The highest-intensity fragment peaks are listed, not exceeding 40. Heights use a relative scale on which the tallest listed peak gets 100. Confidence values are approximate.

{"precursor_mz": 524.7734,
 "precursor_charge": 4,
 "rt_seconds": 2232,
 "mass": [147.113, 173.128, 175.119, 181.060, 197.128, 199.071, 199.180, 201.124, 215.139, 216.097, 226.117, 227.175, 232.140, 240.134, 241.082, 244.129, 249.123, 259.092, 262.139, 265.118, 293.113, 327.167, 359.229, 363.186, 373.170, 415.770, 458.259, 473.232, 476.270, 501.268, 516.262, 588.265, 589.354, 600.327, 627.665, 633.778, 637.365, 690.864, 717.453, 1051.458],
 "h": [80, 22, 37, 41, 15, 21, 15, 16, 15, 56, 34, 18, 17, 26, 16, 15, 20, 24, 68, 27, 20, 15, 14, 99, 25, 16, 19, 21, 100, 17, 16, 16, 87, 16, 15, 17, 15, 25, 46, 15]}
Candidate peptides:
#1 SQKEDKYEEEIKILTDK | very high, 99%
PTMs: none
Monoisotopic mass: 2095.0685 Da
Bonds covered: 11 of 16
From protein: Tropomyosin alpha-3 chain (TPM3, P06753)
Position in protein: 216-232
Species: Homo sapiens
Peak labels: y4 476.270, y3 363.186, y5 589.354, y1 147.113, y2 262.139, b2 216.097, y6 717.453, YE-CO internal 265.118, y11^2 690.864, KED internal 373.170, EE internal 259.092, b4 473.232, b2-NH3 199.071, YE internal 293.113, y4-H2O 458.259, IL internal 227.175, b10^2 633.778, KEDK internal 501.268, y7^2 415.770, y10-H2O^2 600.327, EE-H2O internal 241.082, b5 588.265, y15^3 627.665, LT internal 215.139, y2-H2O 244.129, LT-H2O internal 197.128, b3-NH3 327.167, IL-CO internal 199.180, y6^2 359.229

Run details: This sample is of Homo sapiens origin. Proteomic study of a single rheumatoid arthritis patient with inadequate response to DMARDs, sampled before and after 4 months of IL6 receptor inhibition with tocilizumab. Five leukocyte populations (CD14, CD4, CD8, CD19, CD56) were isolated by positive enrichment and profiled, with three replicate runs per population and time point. Sample conditions: clinical group: rheumatoid arthritis; material: CD14+ monocytes; treatment: tocilizumab; time: 4 months; method: LC-MS/MS Q Exactive. Fragmentation method: HCD.